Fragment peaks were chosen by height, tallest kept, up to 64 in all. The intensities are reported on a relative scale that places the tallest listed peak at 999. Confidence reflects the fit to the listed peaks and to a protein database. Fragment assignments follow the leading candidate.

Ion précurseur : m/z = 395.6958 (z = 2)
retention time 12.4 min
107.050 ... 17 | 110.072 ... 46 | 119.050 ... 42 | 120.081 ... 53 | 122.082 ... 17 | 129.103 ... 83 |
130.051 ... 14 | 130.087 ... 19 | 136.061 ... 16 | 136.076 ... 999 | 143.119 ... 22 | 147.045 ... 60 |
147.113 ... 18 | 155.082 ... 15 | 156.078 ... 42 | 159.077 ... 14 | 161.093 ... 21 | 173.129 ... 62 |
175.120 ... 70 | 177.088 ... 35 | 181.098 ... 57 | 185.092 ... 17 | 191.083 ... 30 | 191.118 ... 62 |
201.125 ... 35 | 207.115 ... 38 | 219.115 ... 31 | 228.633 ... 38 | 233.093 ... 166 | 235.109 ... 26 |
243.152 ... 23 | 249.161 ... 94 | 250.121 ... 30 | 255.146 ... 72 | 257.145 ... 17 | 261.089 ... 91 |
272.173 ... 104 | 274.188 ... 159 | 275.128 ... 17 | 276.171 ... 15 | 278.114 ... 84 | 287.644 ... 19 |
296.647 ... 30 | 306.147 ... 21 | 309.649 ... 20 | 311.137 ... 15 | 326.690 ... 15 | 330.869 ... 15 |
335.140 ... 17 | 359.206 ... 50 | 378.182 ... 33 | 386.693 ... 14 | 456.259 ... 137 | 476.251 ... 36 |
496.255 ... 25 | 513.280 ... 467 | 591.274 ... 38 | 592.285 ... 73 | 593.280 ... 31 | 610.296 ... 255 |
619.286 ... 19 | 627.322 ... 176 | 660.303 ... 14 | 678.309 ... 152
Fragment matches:
175.120	y1 +R
272.173	y2 +P
359.206	y3 +S
456.259	y4 +P
228.633	y4++
513.280	y5 +G
257.145	y5++
627.322	y6 +N
278.114	b2 +YN
335.140	b3 +G
255.146	y2-NH3
496.255	y5-NH3
610.296	y6-NH3
261.089	b2-NH3
250.121	a2
386.693	parent-H2O++
155.082	int GP
185.092	int PS
136.076	immonium Y
Leading candidate: YNGPSPR
Probability correct: 0.99
Close rivals: none
Share of listed intensity explained: 59%
Bond coverage: 6 of 6
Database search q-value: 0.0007
Specificity: one end was not made by the enzyme
Residues the ladder does not order: none

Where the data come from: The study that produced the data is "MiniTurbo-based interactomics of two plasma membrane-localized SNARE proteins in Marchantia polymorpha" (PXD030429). Sampled organism(s): Marchantia polymorpha. Proteolytic enzyme: trypsin. Measured on Q Exactive (HCD).